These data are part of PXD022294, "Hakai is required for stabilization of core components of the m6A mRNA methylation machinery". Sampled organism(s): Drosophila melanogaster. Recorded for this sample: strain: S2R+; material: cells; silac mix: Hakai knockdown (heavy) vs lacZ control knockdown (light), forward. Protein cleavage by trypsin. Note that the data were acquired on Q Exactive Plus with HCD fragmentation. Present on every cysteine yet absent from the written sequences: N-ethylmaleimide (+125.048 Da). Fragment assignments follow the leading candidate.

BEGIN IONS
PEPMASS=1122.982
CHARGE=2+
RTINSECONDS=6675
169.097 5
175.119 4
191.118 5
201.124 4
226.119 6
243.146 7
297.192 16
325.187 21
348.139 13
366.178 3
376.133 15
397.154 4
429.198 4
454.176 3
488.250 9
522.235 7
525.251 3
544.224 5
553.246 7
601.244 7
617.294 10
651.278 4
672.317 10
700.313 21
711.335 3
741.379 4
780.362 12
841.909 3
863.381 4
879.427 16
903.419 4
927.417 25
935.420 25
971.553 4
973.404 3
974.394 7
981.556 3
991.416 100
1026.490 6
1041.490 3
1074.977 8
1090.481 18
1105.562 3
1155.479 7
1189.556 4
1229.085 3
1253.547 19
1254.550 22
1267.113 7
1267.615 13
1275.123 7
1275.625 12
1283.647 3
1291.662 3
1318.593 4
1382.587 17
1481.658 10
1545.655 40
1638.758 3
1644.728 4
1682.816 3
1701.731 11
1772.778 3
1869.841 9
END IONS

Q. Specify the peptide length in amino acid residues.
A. Residues: 19.

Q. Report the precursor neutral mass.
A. 2243.949 Da, i.e. (m/z − 1.00728) × 2.

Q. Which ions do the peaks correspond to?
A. y5 at 522.235, y6 +E at 651.278, y9 +PNE at 991.416, y10 +V at 1090.481, y11 +Y at 1253.547, y12 +E at 1382.587, y13 +Y at 1545.655, y14 +V at 1644.728, y15 +G at 1701.731, y16 +A at 1772.778, y17 +P at 1869.841, y17++ at 935.420, b2 +FC at 376.133, b4 +PA at 544.224, b5 +G at 601.244, b6 +V at 700.313, b7 +Y at 863.381, b9 +EY at 1155.479, b10 +V at 1254.550, y9-CH4SO at 927.417, y9-H2O at 973.404, y10-CH4SO at 1026.490, y11-CH4SO at 1189.556, y12-CH4SO at 1318.593, y13-CH4SO at 1481.658, y17-CH4SO++ at 903.419, a2 at 348.139, a6 at 672.317, int(PA) at 169.097, int(PAG) at 226.119, int(PAGV) at 325.187, int(CPA) at 397.154, int(CPAG) at 454.176, int(PAGVY) at 488.250, int(PAGVYE) at 617.294

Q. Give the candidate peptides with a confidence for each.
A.
  FCPAGVYEYVPNEEGGNM[Oxidation]K (0.99)

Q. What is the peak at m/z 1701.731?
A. At m/z 1701.731 the ion is y15, which denotes the last 15 residues (GVYEYVPNEEGGNMK), charge 1+.

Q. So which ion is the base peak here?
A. Peak m/z 991.416 -> y9: the last 9 residues (PNEEGGNMK), charge 1+.

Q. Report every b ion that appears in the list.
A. b2, b4, b5, b6, b7, b9 and b10.